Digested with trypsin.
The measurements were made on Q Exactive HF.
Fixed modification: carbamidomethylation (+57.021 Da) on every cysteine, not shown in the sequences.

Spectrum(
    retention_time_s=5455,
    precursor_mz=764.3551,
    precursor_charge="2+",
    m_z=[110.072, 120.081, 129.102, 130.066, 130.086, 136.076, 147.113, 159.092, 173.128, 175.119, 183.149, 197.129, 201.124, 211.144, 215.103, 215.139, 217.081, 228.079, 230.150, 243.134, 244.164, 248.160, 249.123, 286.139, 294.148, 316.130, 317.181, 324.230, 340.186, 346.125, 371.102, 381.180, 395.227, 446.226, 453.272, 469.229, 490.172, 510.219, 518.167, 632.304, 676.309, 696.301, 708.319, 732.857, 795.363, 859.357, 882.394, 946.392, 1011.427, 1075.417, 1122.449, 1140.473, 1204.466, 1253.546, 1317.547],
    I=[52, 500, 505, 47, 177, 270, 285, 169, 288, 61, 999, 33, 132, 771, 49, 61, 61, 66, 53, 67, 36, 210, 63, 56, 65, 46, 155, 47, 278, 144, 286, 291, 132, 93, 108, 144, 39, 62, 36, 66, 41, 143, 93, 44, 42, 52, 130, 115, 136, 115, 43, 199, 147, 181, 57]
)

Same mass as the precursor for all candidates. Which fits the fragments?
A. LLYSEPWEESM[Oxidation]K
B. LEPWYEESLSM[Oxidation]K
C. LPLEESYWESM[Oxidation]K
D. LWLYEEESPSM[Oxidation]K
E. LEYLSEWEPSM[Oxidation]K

C
b and y ions matched: 4 for A, 5 for B, 12 for C, 3 for D and 4 for E.

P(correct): 99%
Peak annotations: [(129.102, "y1-18"), (130.086, "y1-17"), (136.076, "imm. Y"), (147.113, "y1"), (159.092, "imm. W"), (183.149, "a2"), (211.144, "b2"), (215.139, "internal-LE-28"), (217.081, "internal-ES"), (230.150, "y2-64"), (243.134, "internal-LE"), (294.148, "y2"), (316.130, "internal-WE"), (317.181, "y3-64"), (324.230, "b3"), (340.186, "internal-PLE"), (346.125, "internal-EES"), (381.180, "y3"), (446.226, "y4-64"), (453.272, "b4"), (469.229, "internal-PLEE"), (510.219, "y4"), (632.304, "y5-64"), (696.301, "y5"), (795.363, "y6-64"), (859.357, "y6"), (882.394, "y7-64"), (946.392, "y7"), (1204.466, "y9"), (1317.547, "y10")]